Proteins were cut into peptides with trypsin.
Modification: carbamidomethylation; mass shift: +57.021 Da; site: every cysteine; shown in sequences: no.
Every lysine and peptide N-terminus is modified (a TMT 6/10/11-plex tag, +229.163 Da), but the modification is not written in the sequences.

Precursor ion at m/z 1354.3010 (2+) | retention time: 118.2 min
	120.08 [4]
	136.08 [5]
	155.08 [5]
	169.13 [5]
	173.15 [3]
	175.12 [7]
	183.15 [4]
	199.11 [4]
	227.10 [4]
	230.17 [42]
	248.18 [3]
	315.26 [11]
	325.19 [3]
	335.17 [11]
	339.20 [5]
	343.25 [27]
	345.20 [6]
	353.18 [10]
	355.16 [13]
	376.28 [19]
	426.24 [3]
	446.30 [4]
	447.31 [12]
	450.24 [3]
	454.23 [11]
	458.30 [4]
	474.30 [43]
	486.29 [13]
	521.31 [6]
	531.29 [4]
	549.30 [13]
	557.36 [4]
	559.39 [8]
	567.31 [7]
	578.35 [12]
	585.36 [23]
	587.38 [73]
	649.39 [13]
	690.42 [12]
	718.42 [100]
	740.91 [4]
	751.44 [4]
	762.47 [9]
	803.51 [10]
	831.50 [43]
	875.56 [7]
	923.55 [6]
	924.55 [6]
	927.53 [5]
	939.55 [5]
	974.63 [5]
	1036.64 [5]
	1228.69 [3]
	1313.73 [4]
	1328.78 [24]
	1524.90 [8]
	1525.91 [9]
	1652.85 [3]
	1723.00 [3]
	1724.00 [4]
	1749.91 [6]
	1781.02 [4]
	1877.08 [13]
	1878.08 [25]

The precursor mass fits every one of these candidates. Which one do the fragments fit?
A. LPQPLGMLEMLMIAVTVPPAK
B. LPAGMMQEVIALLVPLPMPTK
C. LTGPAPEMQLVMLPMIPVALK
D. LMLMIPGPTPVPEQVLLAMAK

D

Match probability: 0.99
Peak annotations:
- 155.08: int(PG)
- 199.11: int(PT)
- 227.10: int(PE)
- 230.17: cleaved tag
- 315.26: a1
- 343.25: b1
- 353.18: int(PGPT)
- 355.16: int(PEQ)
- 376.28: y1
- 446.30: a2
- 447.31: y2
- 450.24: int(PGPTP)
- 454.23: int(VPEQ)
- 474.30: b2
- 549.30: int(PGPTPV)
- 559.39: a3
- 567.31: int(PEQVL)
- 578.35: y3
- 587.38: b3
- 649.39: y4
- 690.42: a4
- 718.42: b4
- 762.47: y5
- 803.51: a5
- 831.50: b5
- 875.56: y6
- 974.63: y7
- 1328.78: y10
- 1524.90: y12
- 1525.91: y12+i
- 1723.00: y14
- 1724.00: y14+i
- 1877.08: y16
- 1878.08: y16+i